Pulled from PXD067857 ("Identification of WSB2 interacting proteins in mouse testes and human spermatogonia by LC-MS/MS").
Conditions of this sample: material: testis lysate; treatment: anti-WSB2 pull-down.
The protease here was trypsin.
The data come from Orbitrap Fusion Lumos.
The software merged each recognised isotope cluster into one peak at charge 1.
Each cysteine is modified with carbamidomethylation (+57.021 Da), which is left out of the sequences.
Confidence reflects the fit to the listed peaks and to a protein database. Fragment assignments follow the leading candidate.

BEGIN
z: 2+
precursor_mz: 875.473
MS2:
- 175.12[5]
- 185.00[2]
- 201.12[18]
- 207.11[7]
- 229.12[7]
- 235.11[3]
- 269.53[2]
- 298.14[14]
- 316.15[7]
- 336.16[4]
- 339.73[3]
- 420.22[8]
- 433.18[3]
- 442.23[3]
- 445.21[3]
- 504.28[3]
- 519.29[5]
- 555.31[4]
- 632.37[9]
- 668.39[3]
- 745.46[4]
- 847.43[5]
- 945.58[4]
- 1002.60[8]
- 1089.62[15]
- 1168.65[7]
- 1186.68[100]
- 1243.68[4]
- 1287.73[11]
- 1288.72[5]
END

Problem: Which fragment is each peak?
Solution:
m/z 175.12: y(1)
m/z 420.22: y(4)
m/z 519.29: y(5)
m/z 632.37: y(6)
m/z 745.46: y(7)
m/z 945.58: y(9)
m/z 1002.60: y(10)
m/z 1089.62: y(11)
m/z 1186.68: y(12)
m/z 1287.73: y(13)
m/z 229.12: b(2)
m/z 316.15: b(3)
m/z 298.14: b(3)-H2O
m/z 445.21: b(4)-H2O
m/z 201.12: a(2)
m/z 207.11: int(SF-CO)
m/z 235.11: int(SF)
m/z 336.16: int(SFT)
m/z 442.23: int(PSGSL)
m/z 555.31: int(PSGSLI)

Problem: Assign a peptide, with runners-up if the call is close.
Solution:
1. DLSFTPSGSLILVSASR | secure

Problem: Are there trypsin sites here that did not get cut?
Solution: The peptide contains none.

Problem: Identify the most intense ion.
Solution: m/z 1186.68 is identified as y(12), representing the last 12 residues (PSGSLILVSASR), charge 1+.